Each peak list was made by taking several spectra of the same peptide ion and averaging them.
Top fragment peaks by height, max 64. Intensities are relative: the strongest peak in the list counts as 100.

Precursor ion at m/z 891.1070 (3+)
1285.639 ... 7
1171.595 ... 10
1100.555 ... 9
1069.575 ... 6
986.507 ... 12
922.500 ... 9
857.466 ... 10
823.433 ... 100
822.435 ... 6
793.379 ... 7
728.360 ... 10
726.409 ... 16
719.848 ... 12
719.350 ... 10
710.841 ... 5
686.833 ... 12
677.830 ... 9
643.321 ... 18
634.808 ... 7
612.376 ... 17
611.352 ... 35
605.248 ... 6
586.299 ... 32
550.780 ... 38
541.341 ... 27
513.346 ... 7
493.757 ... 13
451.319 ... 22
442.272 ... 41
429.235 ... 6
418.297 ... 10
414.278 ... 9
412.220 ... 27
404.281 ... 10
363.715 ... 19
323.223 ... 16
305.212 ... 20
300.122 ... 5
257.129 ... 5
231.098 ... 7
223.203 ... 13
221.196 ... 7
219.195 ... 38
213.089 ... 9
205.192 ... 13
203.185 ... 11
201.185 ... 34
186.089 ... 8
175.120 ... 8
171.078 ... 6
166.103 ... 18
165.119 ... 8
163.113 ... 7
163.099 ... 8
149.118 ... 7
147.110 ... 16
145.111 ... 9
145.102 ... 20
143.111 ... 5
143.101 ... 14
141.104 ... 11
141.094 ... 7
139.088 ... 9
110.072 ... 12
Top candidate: [iTRAQ8plex]-HVANMENANSTEFVPDC[Carbamidomethyl]K[iTRAQ8plex] (secure)
Mods: an iTRAQ 8-plex tag on the N-terminus, carbamidomethylation on C17 and an iTRAQ 8-plex tag on K18
Calculated monoisotopic mass: 2670.2991 Da
Intensity explained: 60%
Bonds covered: 15 of 17
Fragment annotation: 110.072 [immonium H]; 186.089 [internal AN]; 213.089 [internal PD]; 231.098 [internal TE]; 305.212 [cleaved tag]; 363.715 [b(4)++]; 412.220 [y(4)++]; 414.278 [a(1)]; 429.235 [b(5)++]; 442.272 [b(1)]; 451.319 [y(1)]; 493.757 [b(6)++]; 513.346 [a(2)]; 541.341 [b(2)]; 550.780 [b(7)++]; 586.299 [b(8)++]; 611.352 [y(2)]; 612.376 [b(3)]; 634.808 [b(9)-NH3++]; 643.321 [b(9)++]; 677.830 [b(10)-H2O++]; 686.833 [b(10)++]; 728.360 [b(11)-H2O++]; 823.433 [y(4)]; 857.466 [b(5)]; 922.500 [y(5)]; 986.507 [b(6)]; 1069.575 [y(6)]; 1100.555 [b(7)]; 1171.595 [b(8)]; 1285.639 [b(9)]

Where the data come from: This one is from Escherichia coli. The spectra were recorded with HCD fragmentation.